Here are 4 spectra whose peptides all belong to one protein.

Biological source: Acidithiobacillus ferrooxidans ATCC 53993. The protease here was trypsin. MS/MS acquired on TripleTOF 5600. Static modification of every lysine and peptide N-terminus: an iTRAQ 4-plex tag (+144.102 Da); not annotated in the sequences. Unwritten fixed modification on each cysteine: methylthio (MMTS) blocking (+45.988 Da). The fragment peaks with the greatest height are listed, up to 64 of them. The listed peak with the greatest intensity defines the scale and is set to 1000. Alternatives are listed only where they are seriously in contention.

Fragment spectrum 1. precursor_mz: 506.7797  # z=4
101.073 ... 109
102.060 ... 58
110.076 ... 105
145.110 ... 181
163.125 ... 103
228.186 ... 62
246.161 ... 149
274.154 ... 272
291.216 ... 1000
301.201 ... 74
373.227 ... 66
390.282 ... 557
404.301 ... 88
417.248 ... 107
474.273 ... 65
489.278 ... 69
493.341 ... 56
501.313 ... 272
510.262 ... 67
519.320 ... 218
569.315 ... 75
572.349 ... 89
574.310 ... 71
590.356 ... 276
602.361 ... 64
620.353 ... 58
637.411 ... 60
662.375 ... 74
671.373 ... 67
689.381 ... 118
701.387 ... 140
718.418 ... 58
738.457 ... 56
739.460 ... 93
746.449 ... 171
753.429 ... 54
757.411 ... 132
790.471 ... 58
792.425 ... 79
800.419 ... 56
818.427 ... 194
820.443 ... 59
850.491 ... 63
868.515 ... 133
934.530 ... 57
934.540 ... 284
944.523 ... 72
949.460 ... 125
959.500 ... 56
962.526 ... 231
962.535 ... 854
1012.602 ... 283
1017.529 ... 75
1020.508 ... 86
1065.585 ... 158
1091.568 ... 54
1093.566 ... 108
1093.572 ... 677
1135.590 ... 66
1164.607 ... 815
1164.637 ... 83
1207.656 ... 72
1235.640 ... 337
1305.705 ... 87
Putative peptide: EVTKSEMAAAQAEVK
Certainty: 99%
Other candidates: nothing close
Annotation:
101.073 ... 109 ?
102.060 ... 58 ?
110.076 ... 105 ?
145.110 ... 181 intact tag
163.125 ... 103 ?
228.186 ... 62 ?
246.161 ... 149 a1+
274.154 ... 272 b1+
291.216 ... 1000 y1+
301.201 ... 74 ?
373.227 ... 66 b2+
390.282 ... 557 y2+
404.301 ... 88 ?
417.248 ... 107 b5++
474.273 ... 65 b3+
489.278 ... 69 int(KSE)
493.341 ... 56 ?
501.313 ... 272 y3-H2O+
510.262 ... 67 ?
519.320 ... 218 y3+
569.315 ... 75 ?
572.349 ... 89 y4-H2O+
574.310 ... 71 b8-NH3++
590.356 ... 276 y4+
602.361 ... 64 ?
620.353 ... 58 ?
637.411 ... 60 ?
662.375 ... 74 ?
671.373 ... 67 ?
689.381 ... 118 ?
701.387 ... 140 y5-NH3+
718.418 ... 58 y5+
738.457 ... 56 ?
739.460 ... 93 ?
746.449 ... 171 b4+
753.429 ... 54 ?
757.411 ... 132 ?
790.471 ... 58 ?
792.425 ... 79 ?
800.419 ... 56 ?
818.427 ... 194 ?
820.443 ... 59 ?
850.491 ... 63 ?
868.515 ... 133 ?
934.530 ... 57 ?
934.540 ... 284 a6+
944.523 ... 72 b6-H2O+
949.460 ... 125 ?
959.500 ... 56 ?
962.526 ... 231 ?
962.535 ... 854 b6+
1012.602 ... 283 ?
1017.529 ... 75 ?
1020.508 ... 86 ?
1065.585 ... 158 a7+
1091.568 ... 54 ?
1093.566 ... 108 ?
1093.572 ... 677 b7+
1135.590 ... 66 ?
1164.607 ... 815 b8+
1164.637 ... 83 ?
1207.656 ... 72 a9+
1235.640 ... 337 b9+
1305.705 ... 87 ?

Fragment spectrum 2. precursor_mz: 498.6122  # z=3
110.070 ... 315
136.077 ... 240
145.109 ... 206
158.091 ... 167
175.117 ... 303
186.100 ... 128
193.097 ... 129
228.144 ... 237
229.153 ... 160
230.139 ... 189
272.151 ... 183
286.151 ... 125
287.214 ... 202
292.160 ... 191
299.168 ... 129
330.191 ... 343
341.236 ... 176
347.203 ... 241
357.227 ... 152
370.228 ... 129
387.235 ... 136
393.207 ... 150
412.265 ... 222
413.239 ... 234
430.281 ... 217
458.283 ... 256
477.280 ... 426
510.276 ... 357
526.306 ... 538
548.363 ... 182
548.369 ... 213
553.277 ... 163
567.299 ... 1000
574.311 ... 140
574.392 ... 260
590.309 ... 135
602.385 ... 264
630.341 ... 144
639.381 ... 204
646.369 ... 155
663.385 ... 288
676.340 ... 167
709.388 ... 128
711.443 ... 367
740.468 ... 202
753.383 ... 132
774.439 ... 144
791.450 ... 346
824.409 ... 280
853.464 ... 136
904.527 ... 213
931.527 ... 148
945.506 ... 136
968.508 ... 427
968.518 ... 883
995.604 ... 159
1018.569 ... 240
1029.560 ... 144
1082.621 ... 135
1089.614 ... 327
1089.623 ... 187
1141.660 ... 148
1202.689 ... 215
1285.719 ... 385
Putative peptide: M(ox)IANLQDTKR
Certainty: 99%
Other candidates: nothing close
Annotation:
110.070 ... 315 ?
136.077 ... 240 ?
145.109 ... 206 intact tag
158.091 ... 167 y1-NH3+
175.117 ... 303 y1+
186.100 ... 128 ?
193.097 ... 129 ?
228.144 ... 237 ?
229.153 ... 160 ?
230.139 ... 189 ?
272.151 ... 183 ?
286.151 ... 125 ?
287.214 ... 202 ?
292.160 ... 191 ?
299.168 ... 129 ?
330.191 ... 343 ?
341.236 ... 176 ?
347.203 ... 241 ?
357.227 ... 152 ?
370.228 ... 129 ?
387.235 ... 136 ?
393.207 ... 150 ?
412.265 ... 222 b3-CH4SO+
413.239 ... 234 ?
430.281 ... 217 y2-NH3+
458.283 ... 256 ?
477.280 ... 426 precursor-CH4SO+++
510.276 ... 357 ?
526.306 ... 538 b4-CH4SO+
548.363 ... 182 y3+
548.369 ... 213 ?
553.277 ... 163 ?
567.299 ... 1000 ?
574.311 ... 140 ?
574.392 ... 260 ?
590.309 ... 135 b4+
602.385 ... 264 ?
630.341 ... 144 ?
639.381 ... 204 ?
646.369 ... 155 y4-NH3+
663.385 ... 288 y4+
676.340 ... 167 ?
709.388 ... 128 ?
711.443 ... 367 ?
740.468 ... 202 ?
753.383 ... 132 ?
774.439 ... 144 ?
791.450 ... 346 y5+
824.409 ... 280 ?
853.464 ... 136 ?
904.527 ... 213 y6+
931.527 ... 148 ?
945.506 ... 136 ?
968.508 ... 427 ?
968.518 ... 883 ?
995.604 ... 159 ?
1018.569 ... 240 y7+
1029.560 ... 144 ?
1082.621 ... 135 ?
1089.614 ... 327 y8+
1089.623 ... 187 ?
1141.660 ... 148 ?
1202.689 ... 215 y9+
1285.719 ... 385 ?

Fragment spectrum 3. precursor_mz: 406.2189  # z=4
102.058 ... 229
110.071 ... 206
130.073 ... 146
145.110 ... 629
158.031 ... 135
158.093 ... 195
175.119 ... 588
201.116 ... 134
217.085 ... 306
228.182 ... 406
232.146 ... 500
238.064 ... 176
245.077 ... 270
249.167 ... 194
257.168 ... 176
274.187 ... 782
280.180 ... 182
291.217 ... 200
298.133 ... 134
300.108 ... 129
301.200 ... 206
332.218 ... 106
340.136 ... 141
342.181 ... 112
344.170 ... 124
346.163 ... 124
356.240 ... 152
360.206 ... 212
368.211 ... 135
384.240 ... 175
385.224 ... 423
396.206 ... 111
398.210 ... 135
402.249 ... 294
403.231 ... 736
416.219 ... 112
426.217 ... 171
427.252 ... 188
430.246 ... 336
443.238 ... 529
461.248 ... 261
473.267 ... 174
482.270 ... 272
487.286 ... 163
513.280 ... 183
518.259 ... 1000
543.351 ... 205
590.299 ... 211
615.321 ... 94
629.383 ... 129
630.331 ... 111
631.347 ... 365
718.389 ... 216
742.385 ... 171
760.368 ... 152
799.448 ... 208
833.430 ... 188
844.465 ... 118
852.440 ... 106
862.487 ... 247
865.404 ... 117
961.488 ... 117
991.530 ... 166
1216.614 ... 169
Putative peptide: SQTEKELDEVR
Certainty: 99%
Other candidates: nothing close
Annotation:
102.058 ... 229 ?
110.071 ... 206 ?
130.073 ... 146 ?
145.110 ... 629 intact tag
158.031 ... 135 ?
158.093 ... 195 y1-NH3+
175.119 ... 588 y1+
201.116 ... 134 ?
217.085 ... 306 ?
228.182 ... 406 ?
232.146 ... 500 ?
238.064 ... 176 ?
245.077 ... 270 ?
249.167 ... 194 ?
257.168 ... 176 ?
274.187 ... 782 y2+
280.180 ... 182 ?
291.217 ... 200 ?
298.133 ... 134 ?
300.108 ... 129 ?
301.200 ... 206 ?
332.218 ... 106 ?
340.136 ... 141 ?
342.181 ... 112 ?
344.170 ... 124 ?
346.163 ... 124 ?
356.240 ... 152 ?
360.206 ... 212 b2+
368.211 ... 135 ?
384.240 ... 175 ?
385.224 ... 423 y3-H2O+
396.206 ... 111 ?
398.210 ... 135 ?
402.249 ... 294 ?
403.231 ... 736 y3+
416.219 ... 112 ?
426.217 ... 171 ?
427.252 ... 188 ?
430.246 ... 336 ?
443.238 ... 529 b3-H2O+
461.248 ... 261 b3+
473.267 ... 174 ?
482.270 ... 272 ?
487.286 ... 163 ?
513.280 ... 183 ?
518.259 ... 1000 y4+
543.351 ... 205 ?
590.299 ... 211 b4+
615.321 ... 94 ?
629.383 ... 129 ?
630.331 ... 111 ?
631.347 ... 365 y5+
718.389 ... 216 ?
742.385 ... 171 y6-H2O+
760.368 ... 152 ?
799.448 ... 208 ?
833.430 ... 188 ?
844.465 ... 118 b5-H2O+
852.440 ... 106 ?
862.487 ... 247 b5+
865.404 ... 117 ?
961.488 ... 117 ?
991.530 ... 166 b6+
1216.614 ... 169 ?

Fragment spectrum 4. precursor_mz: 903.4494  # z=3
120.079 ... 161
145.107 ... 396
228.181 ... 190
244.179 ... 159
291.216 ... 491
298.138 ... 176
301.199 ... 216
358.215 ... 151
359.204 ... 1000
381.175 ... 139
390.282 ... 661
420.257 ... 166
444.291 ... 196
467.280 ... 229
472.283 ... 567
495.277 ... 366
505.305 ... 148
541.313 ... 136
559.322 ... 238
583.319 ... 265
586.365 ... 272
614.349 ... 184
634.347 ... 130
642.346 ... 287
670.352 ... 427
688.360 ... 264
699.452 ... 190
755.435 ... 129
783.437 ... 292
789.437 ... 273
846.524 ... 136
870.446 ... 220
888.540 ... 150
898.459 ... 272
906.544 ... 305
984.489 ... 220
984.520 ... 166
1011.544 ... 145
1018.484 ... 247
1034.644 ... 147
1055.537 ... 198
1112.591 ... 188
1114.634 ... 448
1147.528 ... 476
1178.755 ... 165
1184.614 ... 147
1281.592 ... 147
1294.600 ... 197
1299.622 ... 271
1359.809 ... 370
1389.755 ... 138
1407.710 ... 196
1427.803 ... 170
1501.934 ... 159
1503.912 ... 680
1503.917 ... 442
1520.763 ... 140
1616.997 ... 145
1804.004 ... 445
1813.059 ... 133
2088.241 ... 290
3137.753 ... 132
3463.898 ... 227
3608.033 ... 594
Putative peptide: VNHFLDNAEDPAETLDLSYEK
Certainty: 99%
Other candidates: nothing close
Annotation:
120.079 ... 161 F immonium
145.107 ... 396 ?
228.181 ... 190 ?
244.179 ... 159 b1+
291.216 ... 491 y1+
298.138 ... 176 int(PAE)
301.199 ... 216 ?
358.215 ... 151 b2+
359.204 ... 1000 ?
381.175 ... 139 ?
390.282 ... 661 ?
420.257 ... 166 y2+
444.291 ... 196 ?
467.280 ... 229 a3+
472.283 ... 567 ?
495.277 ... 366 b3+
505.305 ... 148 ?
541.313 ... 136 ?
559.322 ... 238 ?
583.319 ... 265 y3+
586.365 ... 272 ?
614.349 ... 184 a4+
634.347 ... 130 ?
642.346 ... 287 b4+
670.352 ... 427 y4+
688.360 ... 264 ?
699.452 ... 190 ?
755.435 ... 129 b5+
783.437 ... 292 y5+
789.437 ... 273 ?
846.524 ... 136 ?
870.446 ... 220 b6+
888.540 ... 150 ?
898.459 ... 272 y6+
906.544 ... 305 ?
984.489 ... 220 b7+
984.520 ... 166 ?
1011.544 ... 145 y7+
1018.484 ... 247 ?
1034.644 ... 147 ?
1055.537 ... 198 b8+
1112.591 ... 188 y8+
1114.634 ... 448 ?
1147.528 ... 476 ?
1178.755 ... 165 ?
1184.614 ... 147 ?
1281.592 ... 147 b10-H2O+
1294.600 ... 197 ?
1299.622 ... 271 b10+
1359.809 ... 370 ?
1389.755 ... 138 ?
1407.710 ... 196 ?
1427.803 ... 170 ?
1501.934 ... 159 ?
1503.912 ... 680 ?
1503.917 ... 442 ?
1520.763 ... 140 ?
1616.997 ... 145 ?
1804.004 ... 445 ?
1813.059 ... 133 ?
2088.241 ... 290 ?
3137.753 ... 132 ?
3463.898 ... 227 ?
3608.033 ... 594 ?

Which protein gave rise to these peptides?
PspA/IM30 family protein (DN052_15695, A0A2W1KBP1).

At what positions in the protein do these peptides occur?
VNHFLDNAEDPAETLDLSYEK (15-35), MIANLQDTKR (36-45), EVTKSEMAAAQAEVK (137-151), SQTEKELDEVR (204-214).

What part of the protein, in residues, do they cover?
57 of 244 residues covered (23%).